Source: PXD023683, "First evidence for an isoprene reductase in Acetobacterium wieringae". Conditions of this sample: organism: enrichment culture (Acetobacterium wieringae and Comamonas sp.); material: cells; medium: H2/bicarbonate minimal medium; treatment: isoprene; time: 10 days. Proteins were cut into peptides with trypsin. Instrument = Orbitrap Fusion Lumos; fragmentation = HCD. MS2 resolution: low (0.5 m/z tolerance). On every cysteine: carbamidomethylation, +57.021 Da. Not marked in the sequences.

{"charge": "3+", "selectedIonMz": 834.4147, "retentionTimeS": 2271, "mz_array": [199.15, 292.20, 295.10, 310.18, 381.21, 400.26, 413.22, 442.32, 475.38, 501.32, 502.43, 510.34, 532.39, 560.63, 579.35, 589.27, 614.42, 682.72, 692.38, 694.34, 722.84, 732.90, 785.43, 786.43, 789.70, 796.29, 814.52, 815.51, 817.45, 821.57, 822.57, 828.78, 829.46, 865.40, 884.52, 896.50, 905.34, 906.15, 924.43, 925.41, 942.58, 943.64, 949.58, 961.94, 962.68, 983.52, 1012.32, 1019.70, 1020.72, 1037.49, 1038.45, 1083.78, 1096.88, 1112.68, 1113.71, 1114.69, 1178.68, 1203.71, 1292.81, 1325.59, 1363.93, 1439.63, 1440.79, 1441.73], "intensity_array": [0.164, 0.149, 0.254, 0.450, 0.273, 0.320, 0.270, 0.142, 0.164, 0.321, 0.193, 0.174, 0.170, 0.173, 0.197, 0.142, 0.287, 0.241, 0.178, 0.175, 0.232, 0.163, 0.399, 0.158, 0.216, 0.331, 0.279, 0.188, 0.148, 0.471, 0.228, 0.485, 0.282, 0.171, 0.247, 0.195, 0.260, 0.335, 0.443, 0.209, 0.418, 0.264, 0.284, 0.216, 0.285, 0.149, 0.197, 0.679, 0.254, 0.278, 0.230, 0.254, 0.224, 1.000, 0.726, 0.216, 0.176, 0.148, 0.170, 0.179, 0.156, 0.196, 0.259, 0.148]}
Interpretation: N(deam)GYKDDTELTADDLKEIVVAYK, fairly high, 90%
Calculated mass: 2500.2221 Da; Matched intensity: 44%; Cleavages seen: 15 of 21; Order not fixed by the main ion series: G2-Y3, T7-E8, Y21-K22
Explained peaks:
| m/z | ion |
|---|---|
| 292.20 | y2-H2O |
| 310.18 | y2 |
| 381.21 | y3 |
| 475.38 | y8²⁺ |
| 579.35 | y5 |
| 682.72 | y12²⁺ |
| 692.38 | y6 |
| 694.34 | b6 |
| 722.84 | y19³⁺ |
| 732.90 | y13²⁺ |
| 789.70 | y14²⁺ |
| 796.29 | y21³⁺ |
| 821.57 | y7 |
| 822.57 | y7 iso1 |
| 828.78 | precursor-H2O³⁺ |
| 905.34 | b16²⁺ |
| 924.43 | b8 |
| 925.41 | b8 iso1 |
| 949.58 | y8 |
| 961.94 | b17²⁺ or y17²⁺ |
| 1019.70 | y18²⁺ |
| 1037.49 | b9 |
| 1038.45 | b9 iso1 |
| 1083.78 | y19²⁺ |
| 1096.88 | b20²⁺ |
| 1292.81 | y11 |
| 1439.63 | b13 |